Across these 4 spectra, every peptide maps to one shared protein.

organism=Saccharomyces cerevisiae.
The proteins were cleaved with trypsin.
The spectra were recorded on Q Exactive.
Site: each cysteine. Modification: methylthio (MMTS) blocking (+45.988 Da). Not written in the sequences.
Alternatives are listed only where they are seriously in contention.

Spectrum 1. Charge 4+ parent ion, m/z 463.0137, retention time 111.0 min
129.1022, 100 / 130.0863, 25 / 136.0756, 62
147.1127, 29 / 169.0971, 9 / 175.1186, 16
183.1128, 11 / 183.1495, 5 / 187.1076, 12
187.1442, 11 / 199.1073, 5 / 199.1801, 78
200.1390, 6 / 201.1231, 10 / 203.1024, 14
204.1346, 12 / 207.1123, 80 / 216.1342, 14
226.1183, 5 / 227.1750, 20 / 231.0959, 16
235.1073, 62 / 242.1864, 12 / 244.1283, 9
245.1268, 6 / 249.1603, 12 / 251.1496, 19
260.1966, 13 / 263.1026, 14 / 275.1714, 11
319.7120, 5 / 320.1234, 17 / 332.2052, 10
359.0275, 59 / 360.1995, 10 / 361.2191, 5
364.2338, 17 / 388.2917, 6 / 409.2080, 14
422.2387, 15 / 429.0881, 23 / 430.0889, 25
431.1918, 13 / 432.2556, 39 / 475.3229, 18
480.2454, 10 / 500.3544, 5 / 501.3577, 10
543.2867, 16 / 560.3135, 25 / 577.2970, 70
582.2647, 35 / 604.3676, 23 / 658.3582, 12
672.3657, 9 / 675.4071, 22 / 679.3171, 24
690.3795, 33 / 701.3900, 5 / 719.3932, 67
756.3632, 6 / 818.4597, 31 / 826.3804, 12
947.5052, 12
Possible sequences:
1) IILKDFATEVDESKLK, confident, 99%
Ion assignments:
129.1022, 100 [y1-18] / 130.0863, 25 [y1-17] / 136.0756, 62 [n/a]
147.1127, 29 [y1] / 169.0971, 9 [n/a] / 175.1186, 16 [n/a]
183.1128, 11 [n/a] / 183.1495, 5 [n/a] / 187.1076, 12 [n/a]
187.1442, 11 [n/a] / 199.1073, 5 [n/a] / 199.1801, 78 [a2]
200.1390, 6 [n/a] / 201.1231, 10 [n/a] / 203.1024, 14 [n/a]
204.1346, 12 [n/a] / 207.1123, 80 [n/a] / 216.1342, 14 [n/a]
226.1183, 5 [n/a] / 227.1750, 20 [b2] / 231.0959, 16 [n/a]
235.1073, 62 [n/a] / 242.1864, 12 [y2-18] / 244.1283, 9 [n/a]
245.1268, 6 [n/a] / 249.1603, 12 [n/a] / 251.1496, 19 [n/a]
260.1966, 13 [y2] / 263.1026, 14 [n/a] / 275.1714, 11 [n/a]
319.7120, 5 [n/a] / 320.1234, 17 [n/a] / 332.2052, 10 [n/a]
359.0275, 59 [n/a] / 360.1995, 10 [y6^2] / 361.2191, 5 [n/a]
364.2338, 17 [n/a] / 388.2917, 6 [y3] / 409.2080, 14 [n/a]
422.2387, 15 [n/a] / 429.0881, 23 [n/a] / 430.0889, 25 [n/a]
431.1918, 13 [n/a] / 432.2556, 39 [n/a] / 475.3229, 18 [y4]
480.2454, 10 [n/a] / 500.3544, 5 [n/a] / 501.3577, 10 [n/a]
543.2867, 16 [n/a] / 560.3135, 25 [n/a] / 577.2970, 70 [n/a]
582.2647, 35 [n/a] / 604.3676, 23 [y5] / 658.3582, 12 [n/a]
672.3657, 9 [n/a] / 675.4071, 22 [n/a] / 679.3171, 24 [n/a]
690.3795, 33 [n/a] / 701.3900, 5 [n/a] / 719.3932, 67 [y6]
756.3632, 6 [n/a] / 818.4597, 31 [y7] / 826.3804, 12 [n/a]
947.5052, 12 [y8]
Probably mixed in: YRFDPFQAVSR, 3+, precursor 462.57. Ions: 175.1186: y1, 361.2191: y3, 432.2556: y4, 560.3135: y5, 582.2647: b4, 679.3171: b5

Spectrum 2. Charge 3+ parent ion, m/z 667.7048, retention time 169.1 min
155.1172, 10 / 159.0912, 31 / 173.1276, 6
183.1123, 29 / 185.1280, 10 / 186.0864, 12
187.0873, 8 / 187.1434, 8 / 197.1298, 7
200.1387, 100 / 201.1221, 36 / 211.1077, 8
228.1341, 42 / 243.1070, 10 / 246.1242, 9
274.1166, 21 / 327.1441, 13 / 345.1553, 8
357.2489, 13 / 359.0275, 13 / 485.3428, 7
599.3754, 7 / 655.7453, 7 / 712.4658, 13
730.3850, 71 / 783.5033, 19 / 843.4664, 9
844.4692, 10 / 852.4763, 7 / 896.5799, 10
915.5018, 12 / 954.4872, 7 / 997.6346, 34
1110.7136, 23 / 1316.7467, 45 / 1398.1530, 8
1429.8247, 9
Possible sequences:
1) NLASWLGCITLALNKPIK, confident, 99%
Ion assignments:
155.1172, 10 [n/a] / 159.0912, 31 [Imm-W] / 173.1276, 6 [n/a]
183.1123, 29 [n/a] / 185.1280, 10 [int(LA)] / 186.0864, 12 [n/a]
187.0873, 8 [n/a] / 187.1434, 8 [n/a] / 197.1298, 7 [n/a]
200.1387, 100 [a2] / 201.1221, 36 [n/a] / 211.1077, 8 [b2-17]
228.1341, 42 [b2] / 243.1070, 10 [n/a] / 246.1242, 9 [int(SW-28)]
274.1166, 21 [int(SW)] / 327.1441, 13 [int(ASW-18)] / 345.1553, 8 [int(ASW)]
357.2489, 13 [y3] / 359.0275, 13 [n/a] / 485.3428, 7 [y4]
599.3754, 7 [n/a] / 655.7453, 7 [n/a] / 712.4658, 13 [y6]
730.3850, 71 [n/a] / 783.5033, 19 [y7] / 843.4664, 9 [y15-17^2]
844.4692, 10 [n/a] / 852.4763, 7 [n/a] / 896.5799, 10 [y8]
915.5018, 12 [n/a] / 954.4872, 7 [n/a] / 997.6346, 34 [y9]
1110.7136, 23 [y10] / 1316.7467, 45 [y12] / 1398.1530, 8 [n/a]
1429.8247, 9 [y13]

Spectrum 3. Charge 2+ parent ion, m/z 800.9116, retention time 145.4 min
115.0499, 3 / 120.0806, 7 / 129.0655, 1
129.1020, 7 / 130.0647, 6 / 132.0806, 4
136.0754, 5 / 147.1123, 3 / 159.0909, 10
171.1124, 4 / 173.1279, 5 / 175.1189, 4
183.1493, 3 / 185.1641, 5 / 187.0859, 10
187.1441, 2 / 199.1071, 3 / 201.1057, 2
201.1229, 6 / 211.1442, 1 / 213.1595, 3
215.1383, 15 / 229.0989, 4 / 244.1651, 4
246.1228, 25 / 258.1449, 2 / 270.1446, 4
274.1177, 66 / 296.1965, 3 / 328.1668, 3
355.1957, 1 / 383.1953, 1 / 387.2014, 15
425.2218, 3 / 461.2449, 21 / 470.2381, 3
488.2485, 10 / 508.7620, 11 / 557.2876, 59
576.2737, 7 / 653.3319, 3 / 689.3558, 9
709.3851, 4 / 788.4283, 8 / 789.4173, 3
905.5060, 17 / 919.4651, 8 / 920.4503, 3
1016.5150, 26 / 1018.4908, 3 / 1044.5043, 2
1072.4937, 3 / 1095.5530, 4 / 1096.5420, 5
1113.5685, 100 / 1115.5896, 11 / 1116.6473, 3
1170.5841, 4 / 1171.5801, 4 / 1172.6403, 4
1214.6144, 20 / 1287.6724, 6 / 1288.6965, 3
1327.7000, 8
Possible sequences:
1) SWLTPPMVLDATNR, confident, 99%
Ion assignments:
115.0499, 3 [n/a] / 120.0806, 7 [n/a] / 129.0655, 1 [n/a]
129.1020, 7 [n/a] / 130.0647, 6 [n/a] / 132.0806, 4 [n/a]
136.0754, 5 [n/a] / 147.1123, 3 [n/a] / 159.0909, 10 [Imm-W]
171.1124, 4 [int(TP-28)] / 173.1279, 5 [n/a] / 175.1189, 4 [y1]
183.1493, 3 [n/a] / 185.1641, 5 [int(VL-28)] / 187.0859, 10 [n/a]
187.1441, 2 [int(LT-28)] / 199.1071, 3 [int(TP)] / 201.1057, 2 [int(PM-28)]
201.1229, 6 [n/a] / 211.1442, 1 [n/a] / 213.1595, 3 [int(VL)]
215.1383, 15 [int(LT)] / 229.0989, 4 [int(PM)] / 244.1651, 4 [n/a]
246.1228, 25 [a2] / 258.1449, 2 [n/a] / 270.1446, 4 [n/a]
274.1177, 66 [b2] / 296.1965, 3 [n/a] / 328.1668, 3 [int(PMV)]
355.1957, 1 [n/a] / 383.1953, 1 [n/a] / 387.2014, 15 [b3]
425.2218, 3 [int(PPMV)] / 461.2449, 21 [y4] / 470.2381, 3 [b4-18]
488.2485, 10 [b4] / 508.7620, 11 [y9^2] / 557.2876, 59 [y10^2]
576.2737, 7 [y5] / 653.3319, 3 [int(PPMVLD)] / 689.3558, 9 [y6]
709.3851, 4 [n/a] / 788.4283, 8 [y7] / 789.4173, 3 [n/a]
905.5060, 17 [n/a] / 919.4651, 8 [y8] / 920.4503, 3 [n/a]
1016.5150, 26 [y9] / 1018.4908, 3 [n/a] / 1044.5043, 2 [n/a]
1072.4937, 3 [n/a] / 1095.5530, 4 [y10-18] / 1096.5420, 5 [y10-17]
1113.5685, 100 [y10] / 1115.5896, 11 [n/a] / 1116.6473, 3 [n/a]
1170.5841, 4 [n/a] / 1171.5801, 4 [n/a] / 1172.6403, 4 [n/a]
1214.6144, 20 [y11] / 1287.6724, 6 [n/a] / 1288.6965, 3 [n/a]
1327.7000, 8 [y12]

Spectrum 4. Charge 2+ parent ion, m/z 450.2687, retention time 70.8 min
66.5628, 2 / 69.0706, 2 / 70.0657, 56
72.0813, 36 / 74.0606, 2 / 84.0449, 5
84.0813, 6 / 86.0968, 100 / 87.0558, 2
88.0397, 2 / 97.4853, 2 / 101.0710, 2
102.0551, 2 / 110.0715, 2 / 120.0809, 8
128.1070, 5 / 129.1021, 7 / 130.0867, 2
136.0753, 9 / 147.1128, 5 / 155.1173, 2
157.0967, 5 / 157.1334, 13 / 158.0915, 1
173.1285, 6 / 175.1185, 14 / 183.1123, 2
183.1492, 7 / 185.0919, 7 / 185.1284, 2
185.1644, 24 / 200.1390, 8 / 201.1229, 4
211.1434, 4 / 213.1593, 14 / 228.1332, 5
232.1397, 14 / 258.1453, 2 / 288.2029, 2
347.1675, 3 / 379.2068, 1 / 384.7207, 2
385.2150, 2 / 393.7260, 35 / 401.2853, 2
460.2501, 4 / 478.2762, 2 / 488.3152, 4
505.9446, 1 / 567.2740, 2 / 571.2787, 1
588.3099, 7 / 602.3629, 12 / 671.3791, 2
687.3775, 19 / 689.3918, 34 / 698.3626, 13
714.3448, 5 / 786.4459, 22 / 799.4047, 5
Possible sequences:
1) IPSNSLLR, confident, 99%
Ion assignments:
66.5628, 2 [n/a] / 69.0706, 2 [n/a] / 70.0657, 56 [Imm-P]
72.0813, 36 [n/a] / 74.0606, 2 [n/a] / 84.0449, 5 [n/a]
84.0813, 6 [n/a] / 86.0968, 100 [Imm-L/I] / 87.0558, 2 [Imm-N]
88.0397, 2 [n/a] / 97.4853, 2 [n/a] / 101.0710, 2 [n/a]
102.0551, 2 [n/a] / 110.0715, 2 [n/a] / 120.0809, 8 [n/a]
128.1070, 5 [n/a] / 129.1021, 7 [n/a] / 130.0867, 2 [n/a]
136.0753, 9 [n/a] / 147.1128, 5 [n/a] / 155.1173, 2 [n/a]
157.0967, 5 [int(PS-28)] / 157.1334, 13 [n/a] / 158.0915, 1 [y1-17]
173.1285, 6 [int(SL-28)] / 175.1185, 14 [y1] / 183.1123, 2 [int(SL-18)]
183.1492, 7 [a2] / 185.0919, 7 [int(PS)] / 185.1284, 2 [n/a]
185.1644, 24 [n/a] / 200.1390, 8 [n/a] / 201.1229, 4 [int(SL)]
211.1434, 4 [b2] / 213.1593, 14 [n/a] / 228.1332, 5 [n/a]
232.1397, 14 [n/a] / 258.1453, 2 [n/a] / 288.2029, 2 [y2]
347.1675, 3 [n/a] / 379.2068, 1 [n/a] / 384.7207, 2 [y7-18^2]
385.2150, 2 [y7-17^2] / 393.7260, 35 [y7^2] / 401.2853, 2 [y3]
460.2501, 4 [n/a] / 478.2762, 2 [n/a] / 488.3152, 4 [y4]
505.9446, 1 [n/a] / 567.2740, 2 [n/a] / 571.2787, 1 [n/a]
588.3099, 7 [n/a] / 602.3629, 12 [y5] / 671.3791, 2 [y6-18]
687.3775, 19 [n/a] / 689.3918, 34 [y6] / 698.3626, 13 [n/a]
714.3448, 5 [n/a] / 786.4459, 22 [y7] / 799.4047, 5 [n/a]

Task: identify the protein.
General negative regulator of transcription subunit 1 (CDC39, P25655).